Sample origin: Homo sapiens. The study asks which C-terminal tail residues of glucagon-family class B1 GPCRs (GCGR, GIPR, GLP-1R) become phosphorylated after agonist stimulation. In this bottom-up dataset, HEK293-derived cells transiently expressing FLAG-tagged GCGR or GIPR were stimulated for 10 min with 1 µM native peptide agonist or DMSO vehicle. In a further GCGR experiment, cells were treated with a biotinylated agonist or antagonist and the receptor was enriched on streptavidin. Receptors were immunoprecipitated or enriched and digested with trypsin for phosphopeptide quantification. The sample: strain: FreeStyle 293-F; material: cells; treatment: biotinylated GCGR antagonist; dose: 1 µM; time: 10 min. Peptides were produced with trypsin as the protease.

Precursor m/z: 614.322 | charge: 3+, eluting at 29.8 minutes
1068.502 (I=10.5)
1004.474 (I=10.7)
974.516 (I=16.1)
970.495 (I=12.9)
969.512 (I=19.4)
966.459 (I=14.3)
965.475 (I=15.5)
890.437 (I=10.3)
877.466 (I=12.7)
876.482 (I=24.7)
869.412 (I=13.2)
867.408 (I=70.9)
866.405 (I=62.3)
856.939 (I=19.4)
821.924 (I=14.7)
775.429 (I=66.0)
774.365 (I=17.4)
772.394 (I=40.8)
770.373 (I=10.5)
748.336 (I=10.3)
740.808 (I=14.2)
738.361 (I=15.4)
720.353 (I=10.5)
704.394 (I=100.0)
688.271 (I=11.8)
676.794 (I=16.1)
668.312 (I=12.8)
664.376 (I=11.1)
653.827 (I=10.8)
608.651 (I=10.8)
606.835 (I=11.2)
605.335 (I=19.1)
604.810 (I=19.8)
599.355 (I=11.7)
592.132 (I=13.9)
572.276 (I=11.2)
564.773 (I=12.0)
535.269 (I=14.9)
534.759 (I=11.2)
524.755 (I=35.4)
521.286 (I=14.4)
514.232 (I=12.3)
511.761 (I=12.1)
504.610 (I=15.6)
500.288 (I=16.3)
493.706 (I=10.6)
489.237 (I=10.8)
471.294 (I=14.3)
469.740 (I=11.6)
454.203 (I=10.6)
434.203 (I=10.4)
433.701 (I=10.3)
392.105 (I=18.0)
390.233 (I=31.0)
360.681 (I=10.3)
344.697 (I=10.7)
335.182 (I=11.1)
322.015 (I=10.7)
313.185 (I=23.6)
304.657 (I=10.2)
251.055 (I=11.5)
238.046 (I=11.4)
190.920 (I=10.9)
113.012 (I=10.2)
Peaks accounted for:
390.233 y4
704.394 y7 +SQV
775.429 y8 +A
876.482 y9 +T
856.939 y17^2
313.185 b3 +(cam)-AAL
521.286 b5 +AH
304.657 b6^2 +S
866.405 b8 +EE
433.701 b8^2
965.475 b9 +V
471.294 y5-H2O
599.355 y6-H2O
720.353 y14-H2O^2
524.755 b10-H2O^2
668.312 b13-NH3^2
608.651 p-NH3^3
434.203 b8^2 isotope
Candidate peptides:
1. (cam)-AALAHSEEVTASQVAATK (prob. 80%)
Observed mass: 1839.944 Da